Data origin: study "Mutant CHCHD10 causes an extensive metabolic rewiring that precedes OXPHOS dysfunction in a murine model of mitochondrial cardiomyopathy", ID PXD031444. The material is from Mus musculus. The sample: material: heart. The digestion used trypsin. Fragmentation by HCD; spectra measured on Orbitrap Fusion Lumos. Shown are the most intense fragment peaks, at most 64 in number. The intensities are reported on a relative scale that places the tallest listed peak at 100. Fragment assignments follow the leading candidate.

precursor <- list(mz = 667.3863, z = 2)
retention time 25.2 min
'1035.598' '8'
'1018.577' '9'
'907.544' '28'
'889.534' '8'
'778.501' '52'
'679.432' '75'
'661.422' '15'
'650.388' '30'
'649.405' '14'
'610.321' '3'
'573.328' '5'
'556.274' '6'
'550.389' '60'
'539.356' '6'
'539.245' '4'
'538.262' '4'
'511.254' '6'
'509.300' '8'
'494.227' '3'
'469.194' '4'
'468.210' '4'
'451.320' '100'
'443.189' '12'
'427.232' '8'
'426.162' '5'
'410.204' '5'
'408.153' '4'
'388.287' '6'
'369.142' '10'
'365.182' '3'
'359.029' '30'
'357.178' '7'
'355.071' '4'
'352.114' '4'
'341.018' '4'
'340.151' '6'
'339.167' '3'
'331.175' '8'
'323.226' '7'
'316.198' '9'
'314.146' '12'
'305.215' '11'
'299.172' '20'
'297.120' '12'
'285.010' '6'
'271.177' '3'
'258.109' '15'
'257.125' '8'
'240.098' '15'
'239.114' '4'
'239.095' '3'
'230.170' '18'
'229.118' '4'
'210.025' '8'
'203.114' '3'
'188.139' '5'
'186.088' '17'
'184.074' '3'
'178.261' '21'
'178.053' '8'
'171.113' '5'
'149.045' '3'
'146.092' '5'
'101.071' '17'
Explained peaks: 451.32 (y1) | 550.39 (y2) | 679.43 (y3) | 778.50 (y4) | 907.54 (y5) | 1035.60 (y6) | 171.11 (b2) | 299.17 (b3) | 427.23 (b4) | 556.27 (b5) | 661.42 (y3-H2O) | 889.53 (y5-H2O) | 1018.58 (y6-NH3) | 509.30 (y6-H2O 2+) | 573.33 (y7-H2O 2+) | 410.20 (b4-NH3) | 538.26 (b5-H2O) | 539.25 (b5-NH3) | 271.18 (a3) | 186.09 (GQ internal) | 229.12 (EV internal) | 240.10 (QE-H2O internal) | 257.13 (QQ internal) | 258.11 (QE internal) | 314.15 (GQQ internal) | 339.17 (QEV-H2O internal) | 357.18 (QEV internal) | 443.19 (GQQE internal) | 101.07 (immonium Q) | 305.22 (cleaved tag)
Sequence: IGQQEVEVK[TMTpro]
Posterior probability: 0.99
PTMs: a TMTpro tag on K9
Formula: C52[13C]7H101N13[15N]2O19
Monoisotopic mass: 1332.7574 Da
Error: +0.5 ppm
Backbone bonds with an ion: 7 of 8
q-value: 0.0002
Observed mass: 1332.758 Da
Order not fixed by the main ion series: I1-G2